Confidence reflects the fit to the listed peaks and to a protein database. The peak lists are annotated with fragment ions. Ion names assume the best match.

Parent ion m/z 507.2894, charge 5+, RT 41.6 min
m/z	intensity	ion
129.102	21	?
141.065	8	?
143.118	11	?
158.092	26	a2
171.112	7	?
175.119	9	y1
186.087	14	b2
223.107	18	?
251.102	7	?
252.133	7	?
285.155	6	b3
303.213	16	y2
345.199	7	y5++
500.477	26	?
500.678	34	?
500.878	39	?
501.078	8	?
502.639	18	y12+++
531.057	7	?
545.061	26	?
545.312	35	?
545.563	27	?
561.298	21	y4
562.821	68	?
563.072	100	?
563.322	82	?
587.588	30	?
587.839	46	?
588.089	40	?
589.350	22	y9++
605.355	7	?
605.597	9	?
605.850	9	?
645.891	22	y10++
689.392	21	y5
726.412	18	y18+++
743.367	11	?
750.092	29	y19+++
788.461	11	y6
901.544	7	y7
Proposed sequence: NAVAGVRETESKIYLLVKEEKR
Confidence in the match: almost certain, 99%
Runners-up: none
Modified residues: none
Monoisotopic mass: 2531.4071 Da
Cleavages seen: 12 of 21
Species: Homo sapiens
Observed mass: 2531.411 Da
Order taken from the database: N1-A2, G5-E10, S11-K12, Y14-L15

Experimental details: Biological source: Homo sapiens. Protease for the digest: trypsin. The method of fragmentation was HCD.